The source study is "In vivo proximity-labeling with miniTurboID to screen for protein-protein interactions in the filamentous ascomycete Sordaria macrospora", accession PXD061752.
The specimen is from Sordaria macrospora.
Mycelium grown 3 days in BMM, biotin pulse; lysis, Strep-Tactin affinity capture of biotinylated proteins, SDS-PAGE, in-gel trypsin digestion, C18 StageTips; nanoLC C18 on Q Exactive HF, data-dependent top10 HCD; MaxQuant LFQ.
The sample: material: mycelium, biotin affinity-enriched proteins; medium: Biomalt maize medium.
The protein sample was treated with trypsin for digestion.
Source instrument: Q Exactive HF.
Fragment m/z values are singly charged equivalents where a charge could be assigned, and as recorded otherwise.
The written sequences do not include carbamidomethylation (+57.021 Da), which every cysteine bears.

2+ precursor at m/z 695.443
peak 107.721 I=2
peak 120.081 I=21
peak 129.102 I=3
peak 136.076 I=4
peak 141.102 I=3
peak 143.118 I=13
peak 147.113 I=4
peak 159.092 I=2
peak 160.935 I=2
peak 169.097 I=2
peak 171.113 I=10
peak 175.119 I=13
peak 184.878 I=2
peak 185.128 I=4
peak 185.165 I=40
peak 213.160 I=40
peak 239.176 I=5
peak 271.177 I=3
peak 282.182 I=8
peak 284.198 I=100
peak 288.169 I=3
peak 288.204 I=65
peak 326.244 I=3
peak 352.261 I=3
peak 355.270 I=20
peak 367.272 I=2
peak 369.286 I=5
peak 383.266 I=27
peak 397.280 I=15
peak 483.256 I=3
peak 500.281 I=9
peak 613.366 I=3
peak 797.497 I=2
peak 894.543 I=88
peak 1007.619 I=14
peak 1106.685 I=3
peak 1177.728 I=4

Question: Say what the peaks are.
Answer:
y1 +R	175.119
y2 +I	288.204
y4 +PD	500.281
y5 +I	613.366
y7 +AL	797.497
y8 +P	894.543
y9 +L	1007.619
y10 +V	1106.685
y11 +A	1177.728
b2 +VI	213.160
b3 +A	284.198
b4 +V	383.266
y2-NH3	271.177
y4-NH3	483.256
a2	185.165
a4	355.270
internal PA-CO	141.102
internal AV-CO	143.118
internal PA	169.097
internal AV	171.113
internal IA	185.128
internal LPA	282.182
internal IAVL	397.280

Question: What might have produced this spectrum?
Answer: VIAVLPALIPDIR, probability 99%

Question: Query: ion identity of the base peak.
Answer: m/z 284.198, ion b3, the first 3 residues (VIA), charge 1+.

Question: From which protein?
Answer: N-acetyltransferase domain-containing protein (SMACR_08145, A0A8S8ZEU4), residues 2 to 14.

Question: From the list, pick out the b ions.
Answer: b2, b3 and b4.